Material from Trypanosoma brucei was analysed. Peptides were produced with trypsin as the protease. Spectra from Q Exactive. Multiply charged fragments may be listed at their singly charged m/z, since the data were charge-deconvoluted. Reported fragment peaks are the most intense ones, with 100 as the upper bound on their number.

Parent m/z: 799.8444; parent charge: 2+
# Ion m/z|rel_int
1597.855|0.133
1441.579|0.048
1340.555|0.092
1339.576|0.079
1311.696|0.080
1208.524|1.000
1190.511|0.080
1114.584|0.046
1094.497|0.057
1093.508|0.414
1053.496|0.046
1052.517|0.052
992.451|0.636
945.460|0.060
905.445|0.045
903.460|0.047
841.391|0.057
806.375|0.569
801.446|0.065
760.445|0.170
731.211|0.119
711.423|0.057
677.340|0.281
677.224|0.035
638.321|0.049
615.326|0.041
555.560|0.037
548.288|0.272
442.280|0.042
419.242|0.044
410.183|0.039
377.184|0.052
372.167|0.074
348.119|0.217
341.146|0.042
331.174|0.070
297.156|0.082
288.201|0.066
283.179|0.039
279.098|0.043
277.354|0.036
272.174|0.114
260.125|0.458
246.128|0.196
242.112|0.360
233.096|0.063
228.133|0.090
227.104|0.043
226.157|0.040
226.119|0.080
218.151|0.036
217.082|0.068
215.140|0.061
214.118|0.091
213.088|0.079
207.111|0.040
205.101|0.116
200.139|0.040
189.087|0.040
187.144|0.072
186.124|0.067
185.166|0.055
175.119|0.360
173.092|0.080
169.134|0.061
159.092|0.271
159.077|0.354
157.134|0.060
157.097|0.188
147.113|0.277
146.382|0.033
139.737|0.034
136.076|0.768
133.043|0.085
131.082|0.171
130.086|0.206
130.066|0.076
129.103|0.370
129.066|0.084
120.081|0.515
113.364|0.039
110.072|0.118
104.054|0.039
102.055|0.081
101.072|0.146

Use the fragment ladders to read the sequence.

The precursor ion (m/z 799.8444, charge 2+) has a neutral mass of 1597.674 Da.

Series: y; read from: C-terminus; start: water plus a proton (19.018):
y1 175.119: +156.101 = R
y2 288.201: +113.082 = L/I
y3 419.242: +131.041 = M
y4 548.288: +129.046 = E
y5 677.340: +129.052 = E
y6 806.375: +129.035 = E
y7 992.451: +186.076 = W
y8 1093.508: +101.057 = T
y9 1208.524: +115.016 = D
y10 1339.576: +131.052 = M
Between the last y ion and the whole peptide (MH+): 259.11 = a gap that fits C(+57.02) + V, or M + Q (order open)

b fragments, read from the N-terminus, starting with one proton (1.007):
b2 159.077: +158.070 = a gap that fits A + S, or G + T (order open)
b3 260.125: +101.048 = T

What the steps support is (158.070 Da)TMDTWEEEMLR; they leave the rest open. Mass does not tell L from I, so L stands for either.

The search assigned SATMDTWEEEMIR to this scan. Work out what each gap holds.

- SA: calculated 158.069, observed 158.070
The peptide's calculated mass is 1597.675 Da.

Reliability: high
Fragment assignments: 102.055 -> Imm-E | 104.054 -> Imm-M | 131.082 -> a2 | 159.077 -> b2 | 159.092 -> Imm-W | 173.092 -> int(AT) | 175.119 -> y1 | 189.087 -> int(DT-CO) | 205.101 -> int(TM-CO) | 217.082 -> int(DT) | 233.096 -> int(TM) | 242.112 -> b3-H2O | 260.125 -> b3 | 288.201 -> y2 | 419.242 -> y3 | 548.288 -> y4 | 677.340 -> y5 | 806.375 -> y6 | 992.451 -> y7 | 1093.508 -> y8 | 1190.511 -> y9-H2O | 1208.524 -> y9 | 1339.576 -> y10